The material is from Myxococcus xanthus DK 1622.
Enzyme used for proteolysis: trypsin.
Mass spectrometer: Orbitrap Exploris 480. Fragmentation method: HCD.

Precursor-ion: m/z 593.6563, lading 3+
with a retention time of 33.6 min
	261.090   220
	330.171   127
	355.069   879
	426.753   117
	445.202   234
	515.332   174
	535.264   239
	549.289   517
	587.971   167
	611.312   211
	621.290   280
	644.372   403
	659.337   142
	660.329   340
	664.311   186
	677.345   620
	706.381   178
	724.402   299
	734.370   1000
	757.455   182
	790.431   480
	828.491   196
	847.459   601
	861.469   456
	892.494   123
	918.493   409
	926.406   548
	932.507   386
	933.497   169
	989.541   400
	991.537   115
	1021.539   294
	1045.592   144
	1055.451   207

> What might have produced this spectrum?
KYEAEILAALQSDLSK (very high, 99%)

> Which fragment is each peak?
734.37 [b6] | 677.35 [y6] | 847.46 [b7] | 549.29 [y5] | 790.43 [y7] | 861.47 [y8] | 918.49 [b8] | 989.54 [b9] | 932.51 [y9] | 660.33 [y6-NH3] | 621.29 [b5] | 706.38 [a6] | 1045.59 [y10] | 659.34 [y6-H2O] | 330.17 [y6-H2O^2]